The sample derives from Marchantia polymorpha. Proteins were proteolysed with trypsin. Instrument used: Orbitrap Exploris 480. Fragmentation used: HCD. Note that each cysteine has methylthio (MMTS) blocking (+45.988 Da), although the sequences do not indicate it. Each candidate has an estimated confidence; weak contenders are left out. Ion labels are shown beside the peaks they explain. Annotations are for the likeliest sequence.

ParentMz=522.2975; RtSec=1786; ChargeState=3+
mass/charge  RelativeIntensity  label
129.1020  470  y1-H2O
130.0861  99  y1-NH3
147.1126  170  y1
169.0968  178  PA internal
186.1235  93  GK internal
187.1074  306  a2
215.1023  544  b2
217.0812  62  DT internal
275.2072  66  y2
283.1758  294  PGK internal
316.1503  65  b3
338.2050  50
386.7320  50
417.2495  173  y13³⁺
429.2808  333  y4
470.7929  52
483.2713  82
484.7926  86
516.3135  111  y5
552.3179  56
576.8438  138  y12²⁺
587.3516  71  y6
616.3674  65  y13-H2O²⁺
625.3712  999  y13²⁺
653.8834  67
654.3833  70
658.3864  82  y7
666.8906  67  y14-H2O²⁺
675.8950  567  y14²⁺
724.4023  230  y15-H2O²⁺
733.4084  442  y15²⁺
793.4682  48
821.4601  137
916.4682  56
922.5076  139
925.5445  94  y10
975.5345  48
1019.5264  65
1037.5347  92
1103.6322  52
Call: VDTPARPGLAASPGKK - 99%
Modified residues: none
Elemental formula: C68H117N21O21
Mass error: -1.7 ppm
Bond coverage: 11 of 15
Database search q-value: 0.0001
Species: Marchantia polymorpha
Neutral mass: 1563.871 Da
Order taken from the database: A5-R6, P7-L9, P13-G14